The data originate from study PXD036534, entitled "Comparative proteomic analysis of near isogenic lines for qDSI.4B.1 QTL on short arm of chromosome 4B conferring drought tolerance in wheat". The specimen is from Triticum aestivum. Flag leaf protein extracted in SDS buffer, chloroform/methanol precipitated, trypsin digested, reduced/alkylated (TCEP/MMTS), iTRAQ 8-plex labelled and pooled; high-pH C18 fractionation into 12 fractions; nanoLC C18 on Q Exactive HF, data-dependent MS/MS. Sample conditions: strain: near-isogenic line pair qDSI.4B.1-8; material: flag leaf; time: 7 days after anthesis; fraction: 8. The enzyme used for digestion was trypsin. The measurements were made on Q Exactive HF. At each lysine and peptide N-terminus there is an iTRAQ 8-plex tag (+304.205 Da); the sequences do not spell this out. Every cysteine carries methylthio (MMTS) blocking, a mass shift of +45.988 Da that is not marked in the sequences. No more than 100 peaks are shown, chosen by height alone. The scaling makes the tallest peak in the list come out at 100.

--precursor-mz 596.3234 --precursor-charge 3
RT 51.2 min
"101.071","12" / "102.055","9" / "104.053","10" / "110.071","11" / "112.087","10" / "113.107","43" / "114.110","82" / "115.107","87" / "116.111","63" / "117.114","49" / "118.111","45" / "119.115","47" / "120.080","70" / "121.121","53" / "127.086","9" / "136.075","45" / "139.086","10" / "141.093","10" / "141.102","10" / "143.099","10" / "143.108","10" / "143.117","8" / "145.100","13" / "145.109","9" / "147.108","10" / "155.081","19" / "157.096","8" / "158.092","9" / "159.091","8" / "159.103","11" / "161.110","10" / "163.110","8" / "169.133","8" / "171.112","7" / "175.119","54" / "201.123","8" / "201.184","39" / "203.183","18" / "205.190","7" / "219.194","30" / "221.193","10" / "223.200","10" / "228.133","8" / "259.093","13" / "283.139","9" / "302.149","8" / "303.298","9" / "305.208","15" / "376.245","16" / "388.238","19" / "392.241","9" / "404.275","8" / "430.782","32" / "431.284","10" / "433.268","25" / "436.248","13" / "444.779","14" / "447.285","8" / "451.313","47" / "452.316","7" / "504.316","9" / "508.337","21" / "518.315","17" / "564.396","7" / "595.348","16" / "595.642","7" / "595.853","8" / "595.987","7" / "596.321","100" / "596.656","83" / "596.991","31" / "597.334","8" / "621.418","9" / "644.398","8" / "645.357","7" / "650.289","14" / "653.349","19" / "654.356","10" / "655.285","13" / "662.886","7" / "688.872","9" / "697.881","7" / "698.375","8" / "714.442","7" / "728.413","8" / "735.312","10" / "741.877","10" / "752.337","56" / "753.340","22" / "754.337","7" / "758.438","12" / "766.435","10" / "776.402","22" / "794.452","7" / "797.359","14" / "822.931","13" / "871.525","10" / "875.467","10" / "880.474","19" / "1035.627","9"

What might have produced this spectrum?
SRLNLFPGYMER [0.99]

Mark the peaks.
102.06 -> imm(E) | 104.05 -> imm(M) | 112.09 -> imm(R-NH3) | 113.11 -> reporter ion | 114.11 -> reporter ion | 115.11 -> reporter ion | 116.11 -> reporter ion | 117.11 -> reporter ion | 118.11 -> reporter ion | 119.12 -> reporter ion | 121.12 -> reporter ion | 136.08 -> imm(Y) | 158.09 -> y1-NH3 | 175.12 -> y1 | 302.15 -> int(FPG) | 388.24 -> b4++ | 392.24 -> b1 | 444.78 -> b5++ | 518.32 -> b6++ | 596.32 -> p+++ | 596.66 -> p+++ isotope | 596.99 -> p+++ 2nd isotope | 644.40 -> b3-NH3 | 655.29 -> y5 | 698.38 -> y11++ | 735.31 -> y6-NH3 | 752.34 -> y6 | 753.34 -> y6 isotope | 754.34 -> y6 2nd isotope | 758.44 -> b4-NH3 | 871.53 -> b5-NH3 | 1035.63 -> b6